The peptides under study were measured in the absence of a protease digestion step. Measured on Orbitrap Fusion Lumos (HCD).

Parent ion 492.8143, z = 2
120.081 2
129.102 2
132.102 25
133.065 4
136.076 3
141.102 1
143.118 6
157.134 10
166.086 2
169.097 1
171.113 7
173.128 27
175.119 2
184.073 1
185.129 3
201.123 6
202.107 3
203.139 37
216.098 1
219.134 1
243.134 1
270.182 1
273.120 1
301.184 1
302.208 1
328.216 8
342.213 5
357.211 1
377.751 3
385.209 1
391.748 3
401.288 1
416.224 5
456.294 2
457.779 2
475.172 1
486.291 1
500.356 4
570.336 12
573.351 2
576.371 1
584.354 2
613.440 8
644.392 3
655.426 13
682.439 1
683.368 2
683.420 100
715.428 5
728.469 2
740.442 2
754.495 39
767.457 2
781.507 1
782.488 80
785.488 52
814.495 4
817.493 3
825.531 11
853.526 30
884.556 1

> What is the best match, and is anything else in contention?
TRVVGGLVAL
Confidence: 99%

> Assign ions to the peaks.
{"132.102": "y1", "143.118": "internal GL-CO", "171.113": "internal GL", "185.129": "y2-H2O", "203.139": "y2", "270.182": "internal GLV", "302.208": "y3", "342.213": "b7(2+)", "391.748": "b8(2+)", "456.294": "b4", "570.336": "b6", "655.426": "a7", "683.420": "b7", "754.495": "a8", "782.488": "b8", "825.531": "a9", "853.526": "b9"}

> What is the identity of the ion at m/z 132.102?
The m/z 132.102 peak is y1, meaning the last residue (L), charge 1+.

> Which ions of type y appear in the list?
y1, y2 and y3.